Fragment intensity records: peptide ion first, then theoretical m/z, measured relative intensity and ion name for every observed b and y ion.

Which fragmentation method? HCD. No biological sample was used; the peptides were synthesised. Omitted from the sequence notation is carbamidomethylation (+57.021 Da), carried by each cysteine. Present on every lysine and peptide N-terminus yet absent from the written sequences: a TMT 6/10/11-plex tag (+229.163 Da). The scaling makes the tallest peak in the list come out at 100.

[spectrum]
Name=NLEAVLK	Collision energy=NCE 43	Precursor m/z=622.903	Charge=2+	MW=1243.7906
#mass/charge  I(rel)  assignment
344.2131  100  b1
376.2757  74  y1
586.3398  71  b3
657.3769  65  b4
489.3598  55  y2
756.4453  37  b5
457.2972  31  b2
659.4653  27  y4
588.4282  23  y3
788.5079  15  y5
869.5294  11  b6
901.5920  7  y6

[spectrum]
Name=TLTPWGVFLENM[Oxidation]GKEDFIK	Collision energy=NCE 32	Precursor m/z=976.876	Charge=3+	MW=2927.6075
#mass/charge  I(rel)  assignment
545.3496  100  b3
444.3019  62  b2
376.2757  60  y1
331.2179  46  b1
636.4282  46  y3
885.5032  29  b6
984.5716  25  b7
647.8922  16  y7++
489.3598  14  y2
1131.6400  14  b8
751.4551  13  y4
828.4817  13  b5
880.4977  13  y5
1192.6399  13  y16++
1294.7771  11  y7
1373.7666  8  b10
619.3815  6  y6++
778.4313  6  y9++
1244.7241  6  b9
973.0289  5  y12++
1147.1006  5  b16++
1487.8096  5  b11
1684.8981  5  y10
1797.9821  5  y11
899.4947  3  y11++
1022.5631  3  y13++
1051.0739  3  y14++
1089.5872  3  b15++
1243.1637  3  y17++
842.9526  2  y10++

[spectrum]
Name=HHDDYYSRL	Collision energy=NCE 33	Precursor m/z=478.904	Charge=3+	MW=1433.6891
#mass/charge  I(rel)  assignment
367.2291  100  b1
367.6746  84  b4++
310.1611  67  b3++
538.2984  37  y4
701.3617  36  y5
816.3887  33  y6
931.4156  30  y7
252.6477  27  b2++
375.2350  17  y3
534.7409  17  y8++
449.2063  11  b5++
504.2880  7  b2
734.3419  6  b4
184.1182  3  b1++
132.1019  2  y1
288.2030  2  y2
530.7379  2  b6++
574.2540  2  b7++
619.3150  2  b3
897.4053  2  b5
1068.4745  2  y8

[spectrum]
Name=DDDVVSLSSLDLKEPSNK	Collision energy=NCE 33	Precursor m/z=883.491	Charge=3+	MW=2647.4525
#mass/charge  I(rel)  assignment
637.3976  100  y7++
674.4034  52  y4
575.2510  44  b3
988.0354  41  b14++
923.5141  26  b13++
460.2241  22  b2
773.3879  22  b5
803.4460  19  y5
376.2757  15  y1
938.5432  15  y13++
1037.6117  15  y15++
345.1971  11  b1
580.8556  11  y6++
838.4852  11  y11++
1375.6791  11  b11
694.9111  7  y8++
751.4531  7  y9++
794.9692  7  y10++
860.4199  7  b6
973.5040  7  b7
895.0272  4  y12++
1060.5360  4  b8
1160.7040  4  y6

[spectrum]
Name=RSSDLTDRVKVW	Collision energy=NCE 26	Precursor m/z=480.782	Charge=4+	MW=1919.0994
#mass/charge  I(rel)  assignment
623.3795  100  y8++
338.1848  82  b4++
502.7641  49  b7++
458.8001  45  y5++
566.8375  43  y7++
680.8929  17  y9++
724.4089  12  y10++
205.0972  10  y1
193.6393  7  b1++
516.3136  6  y6++
661.4235  6  y3
767.9250  6  y11++
280.6713  5  b3++
304.1656  5  y2

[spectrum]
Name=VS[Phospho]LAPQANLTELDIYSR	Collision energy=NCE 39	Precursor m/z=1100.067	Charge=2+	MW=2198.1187
#mass/charge  I(rel)  assignment
538.2984  100  y4
329.2386  60  b1
175.1190  36  y1
680.3582  24  b4
766.4094  13  y6
425.2143  12  y3
496.2370  11  b2
1519.7751  11  y13
262.1510  10  y2
653.3253  10  y5
609.3210  9  b3
996.4996  7  y8
1109.5837  5  y9
1223.6266  4  y10
612.3170  3  y10++
895.4520  3  y7
1294.6637  3  y11
1590.8123  3  y14
555.2955  2  y9++

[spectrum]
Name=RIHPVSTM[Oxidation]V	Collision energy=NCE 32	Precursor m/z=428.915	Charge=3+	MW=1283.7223
#mass/charge  I(rel)  assignment
510.8112  100  b7++
416.7714  60  b5++
460.2874  52  b6++
118.0863  29  y1
584.3289  25  b8++
318.7108  23  b3++
367.2372  15  b4++
636.4143  15  b3
265.1216  6  y2

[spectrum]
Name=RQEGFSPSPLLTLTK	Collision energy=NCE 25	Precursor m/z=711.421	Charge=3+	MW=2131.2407
#mass/charge  I(rel)  assignment
721.4037  100  b11++
477.3234  73  y2
691.4551  71  y4
664.8616  69  b10++
828.4695  59  b13++
771.9275  57  b12++
590.4075  43  y3
559.7932  29  b8++
804.5392  29  y5
878.9934  28  b14++
376.2757  25  y1
507.8417  24  y7++
1118.5792  22  b8
1014.6760  14  y7
599.8840  9  y9++
934.4944  9  b6
322.1899  8  b3++
608.3196  7  b9++
467.7508  6  b6++
917.6233  5  y6
1328.7161  5  b10
516.2772  4  b7++
1489.8827  4  y12
1198.7609  3  y9
1441.8000  3  b11
402.7733  2  y5++

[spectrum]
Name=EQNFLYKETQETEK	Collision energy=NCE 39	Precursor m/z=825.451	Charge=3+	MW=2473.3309
#mass/charge  I(rel)  assignment
359.2128  100  b1
376.2757  97  y1
748.3827  71  b4
601.3143  68  b3
606.3660  57  y3
861.4668  56  b5
487.2714  51  b2
735.4086  33  y4
505.3183  32  y2
755.9189  30  b8++
964.5148  30  y6
1024.5302  29  b6
691.3976  25  b7++
863.4672  24  y5
1093.5575  23  y7
807.4430  16  y9++
725.9113  14  y8++
806.4427  14  b9++
934.9933  14  b11++
870.4720  13  b10++
863.9850  12  y10++
1050.0385  11  b13++
994.5406  10  y12++
1058.5699  9  y13++
937.5192  8  y11++
985.5172  8  b12++
1450.8153  3  y8

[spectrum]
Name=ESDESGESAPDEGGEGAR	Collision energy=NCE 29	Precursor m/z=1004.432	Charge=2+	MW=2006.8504
#mass/charge  I(rel)  assignment
675.3057  100  y7
561.2718  72  b3
1333.5593  66  b11
1121.4796  51  b9
1447.5931  48  y15
887.3854  40  y9
546.2631  35  y6
963.4105  35  b7
1045.4545  31  y11
303.1775  29  y3
359.2128  27  b1
1050.4425  24  b8
1318.5505  24  y14
690.3144  23  b4
1462.6019  19  b12
1649.6521  17  y17
175.1190  14  y1
958.4225  13  y10
777.3464  12  b5
1231.5186  12  y13
1705.6874  11  b15
446.2448  8  b2
834.3679  7  b6
1833.7460  7  b17
1562.6201  6  y16
1174.4971  5  y12
1519.6234  3  b13
246.1561  2  y2
432.2201  2  y4
790.3326  2  y8
1218.5323  2  b10
1762.7089  2  b16

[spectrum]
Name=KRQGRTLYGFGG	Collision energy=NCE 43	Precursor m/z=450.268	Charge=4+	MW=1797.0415
#mass/charge  I(rel)  assignment
133.0608  100  y2
506.9805  43  b9+++
487.9733  42  b8+++
433.6189  21  b7+++
362.2416  15  b5+++
395.9242  11  b6+++
464.8083  10  b4++
372.2682  9  b2++
294.2177  8  b1++
649.9247  7  b7++
731.4564  7  b8++
759.9671  5  b9++
587.4281  4  b1
593.3827  4  b6++
280.1292  3  y3
436.2975  3  b3++
542.8588  3  b5++
556.0033  3  b10+++
248.5146  2  b2+++
291.2008  2  b3+++

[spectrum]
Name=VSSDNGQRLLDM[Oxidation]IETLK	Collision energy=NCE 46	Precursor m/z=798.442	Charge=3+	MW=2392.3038
#mass/charge  I(rel)  assignment
376.2757  100  y1
618.3297  91  b4
329.2386  62  b1
489.3598  41  y2
416.2707  35  b2
732.3726  28  b5
917.4526  24  b7
789.3940  23  b6
590.4075  22  y3
503.3027  19  b3
719.4501  18  y4
707.8781  17  b11++
537.2805  13  b8++
1186.6378  7  b9
1414.7488  6  b11

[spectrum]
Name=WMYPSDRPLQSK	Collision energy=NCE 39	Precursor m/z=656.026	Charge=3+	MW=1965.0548
#mass/charge  I(rel)  assignment
710.3533  100  b3
479.3058  97  y6++
547.2900  93  b2
801.5032  76  y5
376.2757  71  y1
416.2495  69  b1
463.3078  67  y2
628.8616  55  y9++
591.3663  51  y3
775.9136  51  y11++
583.2867  32  b7++
1009.4651  24  b6
704.4504  21  y4
401.2552  11  y5++
894.4381  11  b5
1256.7161  11  y9
536.8193  4  y7++

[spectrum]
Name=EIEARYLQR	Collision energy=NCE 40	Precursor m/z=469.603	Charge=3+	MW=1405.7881
#mass/charge  I(rel)  assignment
403.7352  100  y6++
175.1190  99  y1
359.2128  99  b1
601.3395  78  b3
472.2969  73  b2
579.3250  71  y4
414.7425  68  b5++
416.2616  38  y3
303.1775  27  y2
524.7985  23  y8++
496.2741  18  b6++
672.3766  17  b4
616.8455  15  b8++
552.8162  12  b7++
468.2565  5  y7++
368.2166  4  y5++
1048.5898  4  y8
290.1661  1  y4++
935.5057  1  y7
991.5410  1  b6